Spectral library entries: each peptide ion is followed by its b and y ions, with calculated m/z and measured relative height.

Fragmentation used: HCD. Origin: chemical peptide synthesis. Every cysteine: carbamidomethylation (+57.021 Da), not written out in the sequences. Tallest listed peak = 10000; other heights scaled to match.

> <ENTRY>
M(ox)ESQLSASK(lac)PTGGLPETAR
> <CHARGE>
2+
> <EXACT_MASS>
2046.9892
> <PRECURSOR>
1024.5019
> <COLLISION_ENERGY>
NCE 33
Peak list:
  175.119|994 (y1)
  246.156|296 (y2)
  277.085|1980 (b2)
  347.204|737 (y3)
  364.117|970 (b3)
  492.176|1234 (b4)
  573.299|3271 (y5)
  605.260|858 (b5)
  686.383|225 (y6)
  743.405|478 (y7)
  800.426|1097 (y8)
  901.474|414 (y9)
  998.527|10000 (y10)
  1198.643|1334 (y11)
  1285.675|2981 (y12)
  1356.712|1882 (y13)
  1443.744|3640 (y14)
  1556.828|1038 (y15)
  1684.886|321 (y16)

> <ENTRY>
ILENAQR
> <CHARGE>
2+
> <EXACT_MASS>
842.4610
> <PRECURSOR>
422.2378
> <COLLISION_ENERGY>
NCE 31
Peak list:
  175.119|831 (y1)
  227.175|2067 (b2)
  244.632|9 (y4 2+)
  303.178|330 (y2)
  309.154|75 (y5 2+)
  356.218|137 (b3)
  365.696|181 (y6 2+)
  374.215|656 (y3)
  488.258|2839 (y4)
  541.298|47 (b5)
  617.300|10000 (y5)
  669.357|10 (b6)
  730.384|5166 (y6)

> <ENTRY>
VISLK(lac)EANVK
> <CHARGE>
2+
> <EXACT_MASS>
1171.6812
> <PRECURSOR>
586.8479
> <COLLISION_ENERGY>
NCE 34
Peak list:
  147.113|1378 (y1)
  213.160|2566 (b2)
  246.181|930 (y2)
  300.192|1057 (b3)
  360.224|1165 (y3)
  380.714|754 (y6 2+)
  413.276|161 (b4)
  431.261|1783 (y4)
  437.256|652 (y7 2+)
  464.261|244 (b8 2+)
  480.772|189 (y8 2+)
  513.795|99 (b9 2+)
  537.314|99 (y9 2+)
  560.304|2490 (y5)
  760.420|3965 (y6)
  873.504|1591 (y7)
  927.515|281 (b8)
  960.536|10000 (y8)
  1026.583|161 (b9)
  1073.620|526 (y9)